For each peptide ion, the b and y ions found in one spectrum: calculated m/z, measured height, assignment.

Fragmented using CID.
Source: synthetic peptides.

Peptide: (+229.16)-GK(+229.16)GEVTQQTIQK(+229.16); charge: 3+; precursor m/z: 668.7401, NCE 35
287.192 20 b1
309.213 30 y3^2
322.728 30 b2^2
351.239 20 b3^2
359.737 30 y4^2
376.276 519 y1
415.760 470 b4^2
423.766 20 y5^2
465.295 370 b5^2
487.795 270 y6^2
504.334 999 y2
515.818 260 b6^2
538.319 40 y7^2
579.848 929 b7^2
587.853 50 y8^2
617.418 669 y3
643.877 979 b8^2
644.450 509 b2
652.375 150 y9^2
680.885 130 y10^2
694.401 769 b9^2
701.471 60 b3
718.466 759 y4
750.943 669 b10^2
814.972 410 b11^2
830.514 130 b4
846.525 310 y5
859.514 20 y11^2
929.582 120 b5
974.583 100 y6
1030.630 90 b6
1075.631 110 y7
1158.688 80 b7
1174.699 70 y8
1286.747 20 b8
1387.795 10 b9
1500.879 20 b10

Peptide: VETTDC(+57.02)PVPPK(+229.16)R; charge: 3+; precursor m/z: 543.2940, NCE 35
175.119 50 y1
229.118 80 b2
330.166 30 b3
363.745 120 y4^2
413.279 20 y5^2
431.214 30 b4
461.805 210 y6^2
532.377 220 y2
599.334 100 y8^2
629.430 20 y3
649.858 160 y9^2
700.382 999 y10^2
706.271 10 b6
726.482 40 y4
727.382 110 b11^2
764.903 60 y11^2
902.392 10 b8

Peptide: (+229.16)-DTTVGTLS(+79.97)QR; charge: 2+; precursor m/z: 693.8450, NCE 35
303.178 230 y2
342.657 10 y5^2
345.197 150 b1
371.168 20 y6^2
446.245 40 b2
470.176 30 y3
471.226 40 y8^2
521.750 40 y9^2
547.292 90 b3
583.260 20 y4
646.361 999 b4
684.308 979 y5
703.382 80 b5
741.329 170 y6
804.430 60 b6
840.398 60 y7
917.514 130 b7
941.445 30 y8
1042.493 40 y9
1084.512 70 b8
1212.571 70 b9

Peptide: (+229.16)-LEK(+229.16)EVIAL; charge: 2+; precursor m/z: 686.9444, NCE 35
343.254 20 b1
415.292 30 y4
472.297 50 b2
479.802 390 b4^2
515.821 100 y7^2
529.337 729 b5^2
585.879 999 b6^2
621.397 729 b7^2
901.592 60 y6
958.597 20 b4
1030.635 40 y7
1057.666 40 b5
1170.750 10 b6

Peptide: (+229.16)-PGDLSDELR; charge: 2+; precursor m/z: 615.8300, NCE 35
175.119 50 y1
288.203 789 y2
384.244 20 b2
417.246 579 y3
499.271 999 b3
532.273 30 y4
699.387 70 b5
732.389 859 y6
814.414 789 b6
847.416 20 y7
904.437 30 y8
943.457 869 b7
1056.541 200 b8